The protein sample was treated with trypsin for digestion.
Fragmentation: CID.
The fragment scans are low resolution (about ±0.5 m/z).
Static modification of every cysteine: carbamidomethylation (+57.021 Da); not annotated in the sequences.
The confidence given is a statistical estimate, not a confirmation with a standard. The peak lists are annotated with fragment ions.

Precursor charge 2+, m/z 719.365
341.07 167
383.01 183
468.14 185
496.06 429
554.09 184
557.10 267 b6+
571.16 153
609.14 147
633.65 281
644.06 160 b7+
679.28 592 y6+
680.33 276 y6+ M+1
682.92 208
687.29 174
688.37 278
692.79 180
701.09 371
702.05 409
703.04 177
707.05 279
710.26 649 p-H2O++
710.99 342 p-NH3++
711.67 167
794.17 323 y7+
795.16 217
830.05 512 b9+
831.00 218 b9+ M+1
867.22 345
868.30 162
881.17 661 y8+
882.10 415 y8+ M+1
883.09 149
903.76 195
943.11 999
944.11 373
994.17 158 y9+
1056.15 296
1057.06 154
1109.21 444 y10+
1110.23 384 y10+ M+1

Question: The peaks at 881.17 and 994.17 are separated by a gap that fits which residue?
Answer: Delta = 113.00; match: leucine or isoleucine (L/I) (residue mass 113.08).

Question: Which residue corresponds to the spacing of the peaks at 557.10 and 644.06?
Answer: Delta = 86.96; match: serine (S) (residue mass 87.03).

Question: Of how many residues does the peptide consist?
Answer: Number of residues: 14.

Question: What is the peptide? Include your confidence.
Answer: ASGIDLSDANTVFK, high

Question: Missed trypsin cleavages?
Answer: No, none.

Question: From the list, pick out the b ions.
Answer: b6, b7 and b9.

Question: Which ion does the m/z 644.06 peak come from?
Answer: The annotation at m/z 644.06 is b7+, which stands for the first 7 residues (ASGIDLS), charge 1+.